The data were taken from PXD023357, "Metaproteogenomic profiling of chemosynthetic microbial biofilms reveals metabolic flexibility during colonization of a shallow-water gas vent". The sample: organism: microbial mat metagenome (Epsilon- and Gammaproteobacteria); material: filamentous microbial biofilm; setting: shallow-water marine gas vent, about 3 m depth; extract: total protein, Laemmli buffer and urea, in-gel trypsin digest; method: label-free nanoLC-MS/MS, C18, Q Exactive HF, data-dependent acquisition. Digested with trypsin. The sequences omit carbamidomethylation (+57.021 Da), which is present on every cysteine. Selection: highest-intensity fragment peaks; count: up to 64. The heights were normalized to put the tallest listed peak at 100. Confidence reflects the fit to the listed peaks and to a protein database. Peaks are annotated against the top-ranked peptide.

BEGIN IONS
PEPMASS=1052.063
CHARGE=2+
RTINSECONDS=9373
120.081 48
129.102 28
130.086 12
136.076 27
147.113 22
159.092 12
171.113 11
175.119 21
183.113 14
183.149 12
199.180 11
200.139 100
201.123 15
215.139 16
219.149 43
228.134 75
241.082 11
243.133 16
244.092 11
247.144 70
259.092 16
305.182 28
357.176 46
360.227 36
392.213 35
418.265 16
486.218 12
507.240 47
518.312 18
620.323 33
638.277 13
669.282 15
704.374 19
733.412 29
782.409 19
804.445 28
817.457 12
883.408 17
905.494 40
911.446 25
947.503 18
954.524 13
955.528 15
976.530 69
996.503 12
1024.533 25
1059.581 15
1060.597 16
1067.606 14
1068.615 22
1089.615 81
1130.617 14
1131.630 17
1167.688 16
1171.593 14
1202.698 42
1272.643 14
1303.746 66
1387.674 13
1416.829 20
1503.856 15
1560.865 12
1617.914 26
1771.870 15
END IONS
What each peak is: 129.102 -> y1-H2O, 130.086 -> y1-NH3, 147.113 -> y1, 183.113 -> int SL-H2O, 200.139 -> a2, 201.123 -> int SL, 215.139 -> int LT, 228.134 -> b2, 241.082 -> int EE-H2O, 243.133 -> int IE, 244.092 -> int EGG, 259.092 -> int EE, 357.176 -> b3, 392.213 -> y4, 486.218 -> b4, 507.240 -> y5, 620.323 -> y6, 669.282 -> b7-H2O, 733.412 -> y7, 804.445 -> y8, 883.408 -> b9-H2O, 905.494 -> y9, 976.530 -> y10, 996.503 -> b10-H2O, 1089.615 -> y11, 1202.698 -> y12, 1303.746 -> y13, 1416.829 -> y14, 1503.856 -> y15, 1617.914 -> y17
Proposed peptides:
1. NIEEGGSLTIIATALIDTGSK: 99%
Formula: C90H155N23O34; Calculated monoisotopic mass: 2102.1107 Da; Intensity explained: 58%; Observed mass: 2102.111 Da; Order not shown by the fragments: N1-I2, T18-S20